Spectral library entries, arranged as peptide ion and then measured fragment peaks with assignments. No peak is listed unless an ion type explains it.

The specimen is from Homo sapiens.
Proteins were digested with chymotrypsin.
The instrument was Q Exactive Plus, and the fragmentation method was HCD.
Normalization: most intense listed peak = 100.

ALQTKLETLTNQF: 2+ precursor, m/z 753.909
101.071=86% = imm(Q)
120.081=100% = imm(F)
157.133=97% = a2
166.086=26% = y1
185.128=64% = b2
187.144=13% = internal-TL-CO
197.128=10% = internal-TL-H2O
212.102=11% = internal-QT-H2O
215.138=16% = internal-TL
216.098=34% = internal-TN
230.113=12% = internal-QT
230.149=14% = internal-TK
242.149=17% = internal-LQ
243.109=59% = internal-NQ
276.134=76% = y2-H2O
277.116=65% = y2-NH3
294.144=44% = y2
313.186=37% = b3
391.161=25% = y3-NH3
408.187=15% = y3
414.233=27% = b4
492.210=13% = y4-NH3
542.333=11% = b5
637.402=19% = b6-H2O
655.414=31% = b6
671.380=12% = b12++
784.456=34% = b7
867.492=21% = b8-H2O
885.502=29% = b8
980.582=22% = b9-H2O
998.594=23% = b9
1081.628=17% = b10-H2O
1099.624=10% = b10
1195.663=10% = b11-H2O
1196.656=10% = b11-NH3
Confidence: almost certain, 99%

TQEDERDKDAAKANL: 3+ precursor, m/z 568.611
101.071=8% = imm(Q)
132.102=10% = y1
186.087=11% = internal-AN
200.139=7% = internal-AK
202.118=8% = a2
212.104=14% = b2-H2O
229.118=8% = y2-NH3
230.113=64% = b2
246.145=9% = y2
445.276=8% = y4
516.308=6% = y5
534.929=6% = y14+++
535.267=7% = y14+++ M+1
559.240=6% = b9++
562.608=13% = precursor-H2O+++
562.942=17% = precursor-H2O+++ M+1
587.351=14% = y6
607.314=10% = y11-NH3++
615.825=33% = y11++
673.338=24% = y12++
694.323=7% = b12++
702.378=10% = y7
720.839=11% = b13-H2O++
728.853=22% = y13-H2O++
729.349=30% = y13-NH3++
737.859=100% = y13++
793.375=19% = y14-NH3++
801.886=15% = y14++
Confidence: almost certain, 99%